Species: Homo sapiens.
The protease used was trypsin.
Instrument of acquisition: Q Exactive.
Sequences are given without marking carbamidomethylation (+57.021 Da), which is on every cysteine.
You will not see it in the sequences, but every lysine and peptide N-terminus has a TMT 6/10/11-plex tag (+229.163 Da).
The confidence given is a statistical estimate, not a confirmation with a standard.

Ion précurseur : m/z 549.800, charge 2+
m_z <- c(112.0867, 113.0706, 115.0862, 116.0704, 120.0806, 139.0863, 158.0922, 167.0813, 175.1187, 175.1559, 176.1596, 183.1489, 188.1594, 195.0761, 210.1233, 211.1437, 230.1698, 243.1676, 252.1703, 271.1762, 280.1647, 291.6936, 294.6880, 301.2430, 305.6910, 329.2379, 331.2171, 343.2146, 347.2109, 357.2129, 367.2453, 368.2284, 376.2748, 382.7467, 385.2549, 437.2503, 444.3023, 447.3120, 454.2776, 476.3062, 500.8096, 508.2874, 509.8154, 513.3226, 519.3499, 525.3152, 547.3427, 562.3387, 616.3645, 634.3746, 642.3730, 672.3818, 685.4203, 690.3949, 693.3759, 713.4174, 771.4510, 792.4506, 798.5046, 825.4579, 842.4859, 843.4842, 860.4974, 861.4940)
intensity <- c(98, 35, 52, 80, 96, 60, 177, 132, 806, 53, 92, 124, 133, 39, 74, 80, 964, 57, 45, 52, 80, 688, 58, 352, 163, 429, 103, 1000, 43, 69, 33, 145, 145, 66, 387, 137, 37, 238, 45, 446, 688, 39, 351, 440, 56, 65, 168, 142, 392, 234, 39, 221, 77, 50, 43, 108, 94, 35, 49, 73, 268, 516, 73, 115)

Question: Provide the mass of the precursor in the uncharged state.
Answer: 1097.585 Da. Working: subtract the proton mass 1.00728 from the m/z, then multiply by 2.

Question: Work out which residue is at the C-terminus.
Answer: Arginine, symbol R.

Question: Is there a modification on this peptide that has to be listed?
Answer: Modified: yes (phosphorylation on S4).

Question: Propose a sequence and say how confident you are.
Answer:
#1 VFAS(ph)PLR - 0.99

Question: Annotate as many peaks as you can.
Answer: imm R-NH3 = 112.0867, imm F = 120.0806, y1-NH3 = 158.0922, y1 = 175.1187, intact tag = 230.1698, y2-NH3 = 271.1762, a1 = 301.2430, b1 = 329.2379, y3-H2O = 367.2453, y3-NH3 = 368.2284, y3 = 385.2549, y4-H3PO4 = 454.2776, b2 = 476.3062, parent-H3PO4^2 = 500.8096, a3 = 519.3499, y5-H3PO4 = 525.3152, b3 = 547.3427, b4-H3PO4 = 616.3645, y6-H3PO4 = 672.3818, b5-H3PO4 = 713.4174

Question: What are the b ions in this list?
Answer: b1, b2 and b3.

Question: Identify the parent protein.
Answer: Zinc finger protein 580 (ZNF580, Q9UK33), residues 100 to 106.

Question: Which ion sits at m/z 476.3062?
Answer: At m/z 476.3062 the ion is b2, which denotes the first 2 residues (VF), charge 1+.